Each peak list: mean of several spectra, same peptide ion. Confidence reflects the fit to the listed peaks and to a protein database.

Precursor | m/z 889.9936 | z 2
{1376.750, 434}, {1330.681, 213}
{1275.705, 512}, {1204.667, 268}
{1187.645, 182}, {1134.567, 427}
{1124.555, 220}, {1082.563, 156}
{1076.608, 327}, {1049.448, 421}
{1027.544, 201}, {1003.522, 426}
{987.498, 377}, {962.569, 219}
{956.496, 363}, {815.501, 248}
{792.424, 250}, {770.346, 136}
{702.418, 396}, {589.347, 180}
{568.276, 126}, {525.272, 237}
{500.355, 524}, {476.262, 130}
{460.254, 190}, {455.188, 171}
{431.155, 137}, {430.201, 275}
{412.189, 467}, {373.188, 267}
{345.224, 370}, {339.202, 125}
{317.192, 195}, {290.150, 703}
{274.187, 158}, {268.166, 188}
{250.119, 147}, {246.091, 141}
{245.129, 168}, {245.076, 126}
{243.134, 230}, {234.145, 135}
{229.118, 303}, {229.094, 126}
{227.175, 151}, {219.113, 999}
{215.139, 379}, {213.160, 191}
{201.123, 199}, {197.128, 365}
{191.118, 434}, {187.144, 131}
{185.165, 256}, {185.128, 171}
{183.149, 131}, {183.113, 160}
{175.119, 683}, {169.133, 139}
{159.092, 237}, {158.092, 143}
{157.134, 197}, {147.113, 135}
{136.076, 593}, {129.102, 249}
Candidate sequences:
* FAALTAQNFISDLLVR (prob. 0.99)
Molecular formula: C82H131N21O23; Intensity explained: 36%
Peak labels:
y1-17	158.092
y1	175.119
a2	191.118
b2	219.113
y2	274.187
b3	290.150
y4	500.355
y6	702.418
y7	815.501
y8	962.569
y9	1076.608
y10-17	1187.645
y10	1204.667
y11	1275.705
y12	1376.750

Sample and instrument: The sample was obtained from Escherichia coli. Which fragmentation method? HCD.